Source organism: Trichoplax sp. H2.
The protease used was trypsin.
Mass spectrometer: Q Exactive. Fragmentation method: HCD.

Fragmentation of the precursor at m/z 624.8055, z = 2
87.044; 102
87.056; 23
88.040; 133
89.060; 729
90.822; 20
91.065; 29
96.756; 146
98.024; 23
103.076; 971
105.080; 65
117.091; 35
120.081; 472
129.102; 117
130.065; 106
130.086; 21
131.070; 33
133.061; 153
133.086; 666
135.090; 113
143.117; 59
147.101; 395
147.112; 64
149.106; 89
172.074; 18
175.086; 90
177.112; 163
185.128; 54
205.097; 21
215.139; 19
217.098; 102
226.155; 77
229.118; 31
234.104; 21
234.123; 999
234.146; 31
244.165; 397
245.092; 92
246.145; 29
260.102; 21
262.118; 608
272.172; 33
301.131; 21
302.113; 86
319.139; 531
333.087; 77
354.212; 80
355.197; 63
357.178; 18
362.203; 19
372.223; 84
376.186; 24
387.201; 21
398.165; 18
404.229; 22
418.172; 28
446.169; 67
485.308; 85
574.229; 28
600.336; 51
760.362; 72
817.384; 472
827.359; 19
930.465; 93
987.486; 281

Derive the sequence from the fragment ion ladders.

The precursor has m/z 624.8055 and charge 2+, which gives a neutral mass of 1247.596 Da.

y series from the C-terminal end, starting value H2O + H+ (19.018):
y1 147.112: +128.094 = K
y2 244.165: +97.053 = P
y3 372.223: +128.058 = Q
y4 485.308: +113.085 = L/I
y5 600.336: +115.028 = D
y6 760.362: +160.026 = C(+57.02)
y7 817.384: +57.022 = G
y8 930.465: +113.081 = L/I
y9 987.486: +57.021 = G
From the final y ion to the whole peptide (MH+): 261.12 = a gap that may be F + N (this step gives no order)

The b series is read from the N-terminus and starts from a proton (1.007):
b2 262.118: +261.111 = a gap that may be F + N (this step gives no order)
b3 319.139: +57.021 = G

These singly charged ions give only part of the sequence: [261.111]GLGC[+57.0215]DLQPK. L is written for L/I.

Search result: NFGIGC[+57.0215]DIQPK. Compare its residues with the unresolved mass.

The gap of 261.111 is NF, calculated 261.111.
Its calculated mass is 1247.597 Da, and the precursor gives 1247.596.

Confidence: firm, 99%
Matched peaks: y1 +K 147.112, y2 +P 244.165, y3 +Q 372.223, y4 +I 485.308, y5 +D 600.336, y6 +C[+57.0215] 760.362, y7 +G 817.384, y8 +I 930.465, y9 +G 987.486, b2 +NF 262.118, b3 +G 319.139, y1-H2O 129.102, y1-NH3 130.086, y2-H2O 226.155, y3-H2O 354.212, y3-NH3 355.197, b2-NH3 245.092, b3-H2O 301.131, b3-NH3 302.113, a1 87.056, a2 234.123, FG internal 205.097, DI internal 229.118, GC[+57.0215]D internal 333.087, DIQ internal 357.178, IGC[+57.0215]D internal 446.169, imm(D) 88.040, imm(F) 120.081